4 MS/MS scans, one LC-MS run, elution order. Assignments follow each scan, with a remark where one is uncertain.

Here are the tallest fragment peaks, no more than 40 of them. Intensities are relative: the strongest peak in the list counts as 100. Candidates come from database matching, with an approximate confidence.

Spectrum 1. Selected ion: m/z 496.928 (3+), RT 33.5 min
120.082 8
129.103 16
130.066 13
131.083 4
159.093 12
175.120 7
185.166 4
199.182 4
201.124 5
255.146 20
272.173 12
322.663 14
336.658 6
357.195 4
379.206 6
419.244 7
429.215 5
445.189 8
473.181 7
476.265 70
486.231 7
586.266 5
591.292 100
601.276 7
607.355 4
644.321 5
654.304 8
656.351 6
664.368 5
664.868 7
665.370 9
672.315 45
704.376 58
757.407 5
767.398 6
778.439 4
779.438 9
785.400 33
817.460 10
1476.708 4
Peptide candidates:
  AKGGN(+0.98)GWLLDGFPR, 80%
Assigned peaks:
- y(1) +R, 175.12
- y(2) +P, 272.17
- y(3) +F, 419.24
- y(4) +G, 476.27
- y(5) +D, 591.29
- y(6) +L, 704.38
- y(7) +L, 817.46
- b(5), 429.22
- b(6) +G, 486.23
- b(7) +W, 672.32
- b(7)++, 336.66
- b(8) +L, 785.40
- y(2)-NH3, 255.15
- b(7)-H2O, 654.30
- b(8)-H2O, 767.40
- a(7), 644.32
- a(8), 757.41
- int. GWL, 357.20
- Imm-F, 120.08
- Imm-W, 159.09

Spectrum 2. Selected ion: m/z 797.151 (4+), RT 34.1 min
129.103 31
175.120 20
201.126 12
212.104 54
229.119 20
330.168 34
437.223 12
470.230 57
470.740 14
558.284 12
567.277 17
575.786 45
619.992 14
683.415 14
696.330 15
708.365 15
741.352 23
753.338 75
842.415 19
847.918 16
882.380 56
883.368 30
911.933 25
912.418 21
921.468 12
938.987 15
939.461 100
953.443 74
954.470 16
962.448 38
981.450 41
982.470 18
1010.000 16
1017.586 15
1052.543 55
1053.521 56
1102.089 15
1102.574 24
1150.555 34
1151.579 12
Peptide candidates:
  VGKEGVITVEEAKGM(+15.99)ETTLDVVEGMQFDR at M+2, 60%
Assigned peaks:
- y(1) +R, 175.12
- y(6), 753.34
- y(7) +E, 882.38
- y(8) +V, 981.45
- b(7), 683.42
- b(20)++, 1052.54
- y(12)-H2O++, 696.33
- a(2), 129.10
- int. TVE, 330.17

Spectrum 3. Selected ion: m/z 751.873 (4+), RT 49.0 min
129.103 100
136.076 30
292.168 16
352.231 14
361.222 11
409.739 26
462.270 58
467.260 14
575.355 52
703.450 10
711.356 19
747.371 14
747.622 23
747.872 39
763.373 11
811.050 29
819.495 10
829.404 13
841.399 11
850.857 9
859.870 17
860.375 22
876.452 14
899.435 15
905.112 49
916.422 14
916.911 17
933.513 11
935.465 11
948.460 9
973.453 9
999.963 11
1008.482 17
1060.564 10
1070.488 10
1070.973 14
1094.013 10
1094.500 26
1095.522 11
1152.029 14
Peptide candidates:
  YKDLQDIIAILGMDELSDDDKLTVSR plus a calcium ion in place of two protons (+37.947 Da), site not determined, 90%
Assigned peaks:
- y(3) +VSR, 361.22
- y(4) +T, 462.27
- y(5) +L, 575.36
- y(6) +K, 703.45
- y(6)++, 352.23
- y(7)++ +D, 409.74
- y(8) +D, 933.51
- y(8)++, 467.26
- y(15)++, 859.87
- y(16)++ +L, 916.42
- y(18)++ +AI, 1008.48
- y(24)+++, 905.11
- b(2) +YK, 292.17
- b(6), 763.37
- b(7) +I, 876.45
- b(9) +IA, 1060.56
- b(16)++, 935.47
- b(19)++ +SDD, 1094.01
- y(15)-H2O++, 850.86
- y(18)-NH3++, 999.96
- precursor-H2O++++, 747.37
- precursor-NH3++++, 747.62
- Imm-Y, 136.08
- precursor-NH3++++ iso1, 747.87
- y(15)++ iso1, 860.38

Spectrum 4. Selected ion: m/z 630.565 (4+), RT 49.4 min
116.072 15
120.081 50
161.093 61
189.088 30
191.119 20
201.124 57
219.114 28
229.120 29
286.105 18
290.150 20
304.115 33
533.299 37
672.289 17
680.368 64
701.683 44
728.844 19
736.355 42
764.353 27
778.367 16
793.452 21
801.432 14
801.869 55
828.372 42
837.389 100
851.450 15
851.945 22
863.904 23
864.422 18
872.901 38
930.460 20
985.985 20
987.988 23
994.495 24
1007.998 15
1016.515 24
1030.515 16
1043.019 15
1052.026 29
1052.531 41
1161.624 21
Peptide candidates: not identified

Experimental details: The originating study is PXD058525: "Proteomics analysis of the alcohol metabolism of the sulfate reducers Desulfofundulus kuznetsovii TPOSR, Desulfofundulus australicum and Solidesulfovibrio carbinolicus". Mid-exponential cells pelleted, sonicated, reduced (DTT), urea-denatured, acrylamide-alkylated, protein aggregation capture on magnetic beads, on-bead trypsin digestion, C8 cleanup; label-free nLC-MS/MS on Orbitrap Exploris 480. Sample conditions: material: cells; genotype: wild type; treatment: electron donor: methanol; dose: 20 mM; medium: sulfate basal medium with cobalt and vitamin B12; time: mid-exponential phase. The peptides result from digestion with trypsin. Instrument: Orbitrap Exploris 480 (fragmentation by HCD).